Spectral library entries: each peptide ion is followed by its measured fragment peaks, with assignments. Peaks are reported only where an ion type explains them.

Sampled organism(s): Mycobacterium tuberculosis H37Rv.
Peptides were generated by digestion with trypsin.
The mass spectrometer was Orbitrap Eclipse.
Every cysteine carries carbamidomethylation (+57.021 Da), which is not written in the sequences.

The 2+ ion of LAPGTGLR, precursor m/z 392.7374
127.086 57 internal PG-CO
143.118 55 internal GL-CO
155.082 102 internal PG
157.133 166 a2
158.092 75 y1-NH3
171.113 37 internal GL
175.119 299 y1
185.128 70 b2
256.130 28 internal PGT
288.204 23 y2
291.672 172 y6-H2O^2+
300.677 372 y6^2+
313.152 28 internal PGTG
328.200 25 y3-NH3
345.225 91 y3
426.233 25 internal PGTGL
446.273 254 y4
485.284 148 y5-H2O
503.295 999 y5
582.338 25 y6-H2O
600.348 507 y6
671.382 36 y7
Est. probability: 99%